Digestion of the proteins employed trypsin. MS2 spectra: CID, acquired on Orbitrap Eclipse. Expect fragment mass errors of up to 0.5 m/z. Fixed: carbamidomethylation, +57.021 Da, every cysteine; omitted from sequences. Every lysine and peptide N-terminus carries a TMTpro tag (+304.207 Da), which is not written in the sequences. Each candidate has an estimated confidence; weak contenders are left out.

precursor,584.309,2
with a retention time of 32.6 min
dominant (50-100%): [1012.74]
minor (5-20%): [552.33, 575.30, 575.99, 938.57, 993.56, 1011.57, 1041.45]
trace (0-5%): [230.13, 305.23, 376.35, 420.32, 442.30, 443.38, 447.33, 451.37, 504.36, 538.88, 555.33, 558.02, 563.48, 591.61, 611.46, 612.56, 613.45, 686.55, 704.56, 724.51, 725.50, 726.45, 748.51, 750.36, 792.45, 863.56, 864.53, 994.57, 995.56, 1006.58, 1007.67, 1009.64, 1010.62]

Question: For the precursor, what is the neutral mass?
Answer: Multiplying (m/z − 1.00728) by 2 gives a neutral mass of 1166.603 Da.

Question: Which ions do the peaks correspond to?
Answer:
376.35  b1
504.36  b2
575.30  p-H2O++
686.55  b4-H2O
704.56  b4
792.45  y6
864.53  b5
993.56  b6
994.57  b6 iso1

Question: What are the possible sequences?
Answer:
1) AQSICER, 0.99

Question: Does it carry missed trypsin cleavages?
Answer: None present.

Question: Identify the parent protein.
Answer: AP-1 complex subunit beta-1 (Ap1b1, O35643), residues 237 to 243; the same sequence is also encoded elsewhere (other genes: 1).